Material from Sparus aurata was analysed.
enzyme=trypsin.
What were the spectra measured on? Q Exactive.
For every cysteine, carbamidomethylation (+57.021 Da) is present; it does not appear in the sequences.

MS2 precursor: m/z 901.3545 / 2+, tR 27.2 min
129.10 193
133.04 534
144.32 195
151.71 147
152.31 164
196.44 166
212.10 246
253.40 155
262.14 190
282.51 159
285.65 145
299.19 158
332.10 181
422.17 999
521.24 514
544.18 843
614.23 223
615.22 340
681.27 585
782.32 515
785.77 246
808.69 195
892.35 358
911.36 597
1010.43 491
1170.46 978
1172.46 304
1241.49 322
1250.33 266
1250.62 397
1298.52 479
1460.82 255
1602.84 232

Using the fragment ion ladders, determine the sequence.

The 2+ precursor ion, m/z 901.3545, has neutral mass 1800.694 Da.

y ions: C-terminus first, starting mass water plus a proton (19.018):
y2 262.14: +243.12 = perhaps D + K, or R + S (order unknown)
y3 422.17: +160.03 = C(+57.02)
y4 521.24: +99.07 = V
y5 681.27: +160.03 = C(+57.02)
y6 782.32: +101.05 = T
y7 911.36: +129.04 = E
y8 1010.43: +99.07 = V
y9 1170.46: +160.03 = C(+57.02)
y10 1241.49: +71.03 = A
y11 1298.52: +57.03 = G
From: last y ion; to: whole peptide (MH+); difference: 503.18 = an unread stretch

From these steps alone: [gap 503.18]GACVETCVC[gap 243.12].

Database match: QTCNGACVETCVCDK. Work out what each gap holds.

The gap of 503.18 is QTC[Carbamidomethyl]N, calculated 503.180.
The gap of 243.12 is DK, calculated 243.122.
Calculated mass 1800.690 Da; observed 1800.694 Da.

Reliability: 0.99
Annotated peaks:
422.17 y_3
1170.46 y_9
544.18 b_5-NH3
911.36 y_7
681.27 y_5
133.04 imm. C(cam)
782.32 y_6
521.24 y_4
1010.43 y_8
1298.52 y_11
892.35 precursor-H2O 2+
615.22 b_6-NH3
1241.49 y_10
212.10 b_2-H2O
614.23 b_6-H2O
129.10 y_1-H2O
262.14 y_2
332.10 CNG internal